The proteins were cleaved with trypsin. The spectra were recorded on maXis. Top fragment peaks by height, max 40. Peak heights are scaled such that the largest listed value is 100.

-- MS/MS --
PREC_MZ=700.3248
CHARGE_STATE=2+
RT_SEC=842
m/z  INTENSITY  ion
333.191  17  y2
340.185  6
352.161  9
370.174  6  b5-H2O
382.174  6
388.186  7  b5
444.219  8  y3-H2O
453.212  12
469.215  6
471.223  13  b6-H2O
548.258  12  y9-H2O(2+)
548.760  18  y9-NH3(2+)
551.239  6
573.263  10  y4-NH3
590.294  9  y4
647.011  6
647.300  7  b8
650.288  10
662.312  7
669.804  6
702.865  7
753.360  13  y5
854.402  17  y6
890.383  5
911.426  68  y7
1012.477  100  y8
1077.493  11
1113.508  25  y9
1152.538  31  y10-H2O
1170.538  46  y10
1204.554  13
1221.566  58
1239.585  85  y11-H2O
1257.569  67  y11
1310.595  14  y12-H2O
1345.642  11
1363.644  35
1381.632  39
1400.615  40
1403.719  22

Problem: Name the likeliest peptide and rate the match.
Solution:
1) AASGTTGTYQEWK [high, 99%]

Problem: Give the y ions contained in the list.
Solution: y2, y4, y5, y6, y7, y8, y9, y10 and y11.

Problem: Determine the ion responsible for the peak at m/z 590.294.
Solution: Ion: y4. m/z: 590.294. Corresponds to the last 4 residues (QEWK), charge 1+.

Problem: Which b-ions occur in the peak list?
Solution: b5 and b8.